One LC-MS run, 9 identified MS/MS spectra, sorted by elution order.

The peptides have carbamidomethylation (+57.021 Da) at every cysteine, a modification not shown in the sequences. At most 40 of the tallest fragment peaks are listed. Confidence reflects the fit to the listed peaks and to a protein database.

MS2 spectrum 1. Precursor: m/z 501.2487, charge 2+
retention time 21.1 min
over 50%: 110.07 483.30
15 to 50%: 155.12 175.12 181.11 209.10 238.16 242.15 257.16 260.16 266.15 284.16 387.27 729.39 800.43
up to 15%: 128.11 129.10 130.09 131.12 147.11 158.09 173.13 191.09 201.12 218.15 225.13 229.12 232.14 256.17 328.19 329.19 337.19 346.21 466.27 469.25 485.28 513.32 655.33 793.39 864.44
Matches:
- HASELAAM[Oxidation]R 90%
Labelled peaks: 175.12 [y1], 793.39 [y7], 864.44 [y8], 209.10 [b2], 158.09 [y1-17], 181.11 [a2], 469.25 [p-64^2], 110.07 [Imm-H]

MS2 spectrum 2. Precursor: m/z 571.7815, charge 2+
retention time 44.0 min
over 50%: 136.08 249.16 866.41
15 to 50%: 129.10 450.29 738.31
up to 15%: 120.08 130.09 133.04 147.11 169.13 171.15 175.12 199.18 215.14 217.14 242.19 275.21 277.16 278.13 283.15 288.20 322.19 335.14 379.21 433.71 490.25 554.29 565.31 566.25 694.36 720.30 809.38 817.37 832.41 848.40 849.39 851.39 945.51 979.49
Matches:
- YIGDEDFRK 99%
Labelled peaks: 147.11 [y1], 450.29 [y3], 565.31 [y4], 694.36 [y5], 809.38 [y6], 866.41 [y7], 433.71 [y7^2], 979.49 [y8], 490.25 [y8^2], 277.16 [b2], 129.10 [y1-18], 130.09 [y1-17], 848.40 [y7-18], 249.16 [a2], 120.08 [Imm-F], 136.08 [Imm-Y]

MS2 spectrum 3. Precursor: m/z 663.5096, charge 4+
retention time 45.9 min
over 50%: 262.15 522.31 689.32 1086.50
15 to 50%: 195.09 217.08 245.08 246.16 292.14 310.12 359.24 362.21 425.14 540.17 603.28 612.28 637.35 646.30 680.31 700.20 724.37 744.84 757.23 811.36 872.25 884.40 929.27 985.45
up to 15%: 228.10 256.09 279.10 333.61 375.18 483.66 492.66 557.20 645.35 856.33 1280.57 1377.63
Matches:
- DGHDDCGDGTDEPGHTTCSDYLAR 99%
Labelled peaks: 246.16 [y2], 359.24 [y3], 522.31 [y4], 724.37 [y6], 884.40 [y7], 985.45 [y8], 1086.50 [y9], 612.28 [y10^2], 1280.57 [y11], 1377.63 [y12], 689.32 [y12^2], 811.36 [y14^2], 310.12 [b3], 425.14 [b4], 540.17 [b5], 700.20 [b6], 757.23 [b7], 872.25 [b8], 929.27 [b9], 603.28 [y10-18^2], 680.31 [y12-18^2], 744.84 [y13-18^2], 195.09 [internal-GH], 217.08 [internal-TD], 245.08 [internal-DE], 292.14 [internal-PGH]

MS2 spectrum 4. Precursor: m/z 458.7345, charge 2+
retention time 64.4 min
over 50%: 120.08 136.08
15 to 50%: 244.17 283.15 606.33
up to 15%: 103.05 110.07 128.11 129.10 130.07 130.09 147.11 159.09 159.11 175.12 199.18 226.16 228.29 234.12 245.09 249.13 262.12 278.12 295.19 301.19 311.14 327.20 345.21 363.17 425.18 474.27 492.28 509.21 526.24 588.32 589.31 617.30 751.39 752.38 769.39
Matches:
- FYNFTPK 99%
Labelled peaks: 147.11 [y1], 244.17 [y2], 345.21 [y3], 492.28 [y4], 606.33 [y5], 769.39 [y6], 311.14 [b2], 425.18 [b3], 129.10 [y1-18], 130.09 [y1-17], 226.16 [y2-18], 327.20 [y3-18], 474.27 [y4-18], 588.32 [y5-18], 589.31 [y5-17], 751.39 [y6-18], 283.15 [a2], 234.12 [internal-NF-28], 249.13 [internal-FT], 262.12 [internal-NF], 278.12 [internal-YN], 363.17 [internal-NFT], 526.24 [internal-YNFT], 120.08 [Imm-F], 136.08 [Imm-Y]

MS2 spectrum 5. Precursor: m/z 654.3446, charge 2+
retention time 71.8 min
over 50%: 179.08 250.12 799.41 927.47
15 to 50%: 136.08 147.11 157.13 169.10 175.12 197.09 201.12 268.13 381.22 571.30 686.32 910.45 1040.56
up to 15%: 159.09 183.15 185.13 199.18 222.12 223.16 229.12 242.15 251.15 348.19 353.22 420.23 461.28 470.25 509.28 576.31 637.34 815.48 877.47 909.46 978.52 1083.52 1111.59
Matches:
- DLTTSTIDLSNK 99%
Labelled peaks: 147.11 [y1], 348.19 [y3], 461.28 [y4], 576.31 [y5], 877.47 [y8], 978.52 [y9], 229.12 [b2], 201.12 [a2]

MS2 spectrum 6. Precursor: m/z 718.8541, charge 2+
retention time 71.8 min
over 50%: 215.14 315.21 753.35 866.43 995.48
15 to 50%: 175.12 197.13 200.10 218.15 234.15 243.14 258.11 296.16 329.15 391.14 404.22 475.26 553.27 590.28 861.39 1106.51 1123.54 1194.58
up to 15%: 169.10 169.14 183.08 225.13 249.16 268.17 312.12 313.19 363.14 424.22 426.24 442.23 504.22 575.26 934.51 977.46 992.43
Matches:
- ELAQELYDAGEAK 99%
Labelled peaks: 218.15 [y2], 404.22 [y4], 475.26 [y5], 590.28 [y6], 753.35 [y7], 866.43 [y8], 995.48 [y9], 1123.54 [y10], 1194.58 [y11], 243.14 [b2], 442.23 [b4], 977.46 [y9-18], 1106.51 [y10-17], 225.13 [b2-18], 296.16 [b3-18], 424.22 [b4-18], 553.27 [b5-18], 215.14 [a2], 200.10 [internal-AQ], 258.11 [internal-QE], 313.19 [internal-LAQ], 329.15 [internal-AQE]

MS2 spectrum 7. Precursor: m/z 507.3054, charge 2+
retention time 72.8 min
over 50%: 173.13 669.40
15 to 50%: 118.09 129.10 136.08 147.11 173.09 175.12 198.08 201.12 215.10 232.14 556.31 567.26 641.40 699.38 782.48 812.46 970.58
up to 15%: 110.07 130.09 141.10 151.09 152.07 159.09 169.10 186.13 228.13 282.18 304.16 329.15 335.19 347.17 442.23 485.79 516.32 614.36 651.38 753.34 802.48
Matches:
- KVQAEILNV 99%
Labelled peaks: 118.09 [y1], 556.31 [b5], 669.40 [b6], 782.48 [b7], 215.10 [y2-17], 651.38 [b6-18], 641.40 [a6], 329.15 [internal-QAE], 442.23 [internal-QAEI]

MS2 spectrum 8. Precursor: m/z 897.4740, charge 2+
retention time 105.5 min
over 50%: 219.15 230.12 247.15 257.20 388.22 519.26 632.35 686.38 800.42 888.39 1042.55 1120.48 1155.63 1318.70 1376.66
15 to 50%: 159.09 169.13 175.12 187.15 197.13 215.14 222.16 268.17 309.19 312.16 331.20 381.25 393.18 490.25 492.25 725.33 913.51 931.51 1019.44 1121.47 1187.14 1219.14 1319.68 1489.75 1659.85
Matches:
- FVTQYLEINPVDVEK 99%
Labelled peaks: 490.25 [y4], 686.38 [y6], 800.42 [y7], 913.51 [y8], 1042.55 [y9], 1155.63 [y10], 1318.70 [y11], 247.15 [b2], 219.15 [a2], 312.16 [internal-PVD], 393.18 [internal-TQY], 492.25 [internal-VTQY]

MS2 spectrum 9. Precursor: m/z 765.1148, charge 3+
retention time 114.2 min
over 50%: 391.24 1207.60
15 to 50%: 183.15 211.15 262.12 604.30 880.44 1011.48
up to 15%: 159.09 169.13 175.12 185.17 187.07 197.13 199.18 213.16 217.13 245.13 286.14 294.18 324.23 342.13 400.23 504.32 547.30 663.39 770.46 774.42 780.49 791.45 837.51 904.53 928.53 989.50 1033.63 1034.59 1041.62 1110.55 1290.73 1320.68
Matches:
- ILGLHFVGPVAGEVIQGFAAAVK 90%
Labelled peaks: 663.39 [y7], 791.45 [y8], 904.53 [y9], 780.49 [b7], 837.51 [b8], 1033.63 [b10], 1290.73 [b13], 774.42 [y8-17], 199.18 [a2]

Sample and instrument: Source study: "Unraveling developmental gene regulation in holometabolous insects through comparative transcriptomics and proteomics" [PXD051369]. Species of origin: Bombyx mori. For digestion, trypsin was used. Precursors were fragmented using HCD; instrument: Orbitrap Exploris 480.